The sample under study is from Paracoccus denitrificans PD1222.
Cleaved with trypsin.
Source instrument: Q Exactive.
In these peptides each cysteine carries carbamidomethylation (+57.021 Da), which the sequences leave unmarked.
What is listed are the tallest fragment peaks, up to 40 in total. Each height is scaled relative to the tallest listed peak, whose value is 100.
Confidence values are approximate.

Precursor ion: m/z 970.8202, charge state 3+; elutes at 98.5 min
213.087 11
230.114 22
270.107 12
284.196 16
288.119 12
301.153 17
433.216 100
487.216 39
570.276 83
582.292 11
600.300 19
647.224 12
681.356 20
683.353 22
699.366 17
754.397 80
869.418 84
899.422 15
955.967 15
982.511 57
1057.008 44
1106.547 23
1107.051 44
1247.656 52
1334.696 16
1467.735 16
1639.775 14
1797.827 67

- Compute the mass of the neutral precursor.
  2909.439 Da, obtained as 3 × (m/z − 1.00728).

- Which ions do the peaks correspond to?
  y4 at 433.22 | y5 +H at 570.28 | y6 +L at 683.35 | y7 +A at 754.40 | y8 +D at 869.42 | y9 +I at 982.51 | y13 at 1467.74 | y15 +GD at 1639.78 | y17 +GT at 1797.83 | y17^2 at 899.42 | y18^2 +L at 955.97 | y20^2 +TT at 1057.01 | y21^2 +V at 1106.55 | b3 +GET at 288.12 | b5 +QA at 487.22 | b6 +L at 600.30 | b7 +V at 699.37 | y12-H2O at 1334.70 | b3-H2O at 270.11 | b6-H2O at 582.29 | b7-H2O at 681.36 | int TQ at 230.11 | int ALV at 284.20 | int TQA at 301.15 | y21^2 13C at 1107.05

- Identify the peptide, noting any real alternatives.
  {"GETQALVVTTLGTGDDEQIIDALHGNSR": 0.99}

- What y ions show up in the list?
  y4, y5, y6, y7, y8, y9, y13, y15, y17, y18, y20 and y21.

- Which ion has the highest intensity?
  Ion y4 is the peak at m/z 433.216: the last 4 residues (GNSR), charge 1+.